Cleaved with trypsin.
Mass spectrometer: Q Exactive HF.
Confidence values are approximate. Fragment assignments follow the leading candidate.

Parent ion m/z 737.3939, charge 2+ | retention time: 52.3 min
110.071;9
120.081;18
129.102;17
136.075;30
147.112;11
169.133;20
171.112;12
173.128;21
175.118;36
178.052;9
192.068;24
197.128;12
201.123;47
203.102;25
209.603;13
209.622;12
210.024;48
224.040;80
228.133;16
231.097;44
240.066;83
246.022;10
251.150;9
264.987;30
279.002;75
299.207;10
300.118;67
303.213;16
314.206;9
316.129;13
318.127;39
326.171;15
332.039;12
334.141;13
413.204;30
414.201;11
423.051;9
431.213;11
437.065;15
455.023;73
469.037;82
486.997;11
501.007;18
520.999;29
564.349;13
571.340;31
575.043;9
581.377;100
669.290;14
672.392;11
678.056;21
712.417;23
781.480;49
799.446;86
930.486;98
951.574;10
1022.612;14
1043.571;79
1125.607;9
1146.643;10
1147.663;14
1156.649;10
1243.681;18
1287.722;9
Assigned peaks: y1 +R = 175.118, y5 = 581.377, y6 +M = 712.417, y7 +S = 799.446, y8 +M = 930.486, y9 +L = 1043.571, y10 +I = 1156.649, y11 +S = 1243.681, b2 +TE = 231.097, b3 +S = 318.127, b4 +I = 431.213, y5-NH3 = 564.349, b3-H2O = 300.118, b4-H2O = 413.204, a2 = 203.102, int(SIL) = 314.206, int(SMP) = 316.129
ID: TESILMSMPPLVR
Confidence: 0.99
Mods: none
Chemical formula: C64H112N16O19S2
Error: +0.1 ppm
Intensity explained: 39%
Precursor neutral mass: 1472.773 Da
Order not fixed by the main ion series: T1-E2, P9-V12